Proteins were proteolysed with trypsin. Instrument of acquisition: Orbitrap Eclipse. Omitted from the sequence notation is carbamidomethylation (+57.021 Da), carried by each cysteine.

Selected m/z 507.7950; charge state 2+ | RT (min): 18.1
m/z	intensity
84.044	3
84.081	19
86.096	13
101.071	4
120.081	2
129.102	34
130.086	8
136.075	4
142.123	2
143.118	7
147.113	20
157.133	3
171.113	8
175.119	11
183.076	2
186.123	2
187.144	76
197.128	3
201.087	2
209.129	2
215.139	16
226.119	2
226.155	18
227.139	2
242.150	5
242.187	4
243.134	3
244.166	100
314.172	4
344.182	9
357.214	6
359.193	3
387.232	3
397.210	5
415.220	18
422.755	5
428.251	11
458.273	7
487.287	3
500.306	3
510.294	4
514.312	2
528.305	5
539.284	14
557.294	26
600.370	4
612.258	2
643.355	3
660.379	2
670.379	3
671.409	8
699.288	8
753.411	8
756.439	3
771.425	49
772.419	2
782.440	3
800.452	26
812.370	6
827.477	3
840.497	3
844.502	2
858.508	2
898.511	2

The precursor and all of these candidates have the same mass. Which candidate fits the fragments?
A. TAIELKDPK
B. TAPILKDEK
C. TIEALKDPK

Select C (TIEALKDPK).

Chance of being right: 99%
Peak identities: 84.044 = imm(E-H2O) | 84.081 = imm(K-NH3) | 86.096 = imm(L/I) | 129.102 = y1-H2O | 130.086 = y1-NH3 | 147.113 = y1 | 183.076 = int(EA-H2O) | 187.144 = a2 | 197.128 = b2-H2O | 201.087 = int(EA) | 215.139 = b2 | 226.155 = y2-H2O | 227.139 = y2-NH3 | 242.187 = int(LK) | 243.134 = int(IE) | 244.166 = y2 | 314.172 = int(IEA) | 344.182 = b3 | 357.214 = int(LKD) | 359.193 = y3 | 397.210 = b4-H2O | 415.220 = b4 | 428.251 = int(ALKD) | 487.287 = y4 | 500.306 = a5 | 510.294 = b5-H2O | 528.305 = b5 | 600.370 = y5 | 671.409 = y6 | 753.411 = b7-H2O | 771.425 = b7 | 782.440 = y7-H2O | 800.452 = y7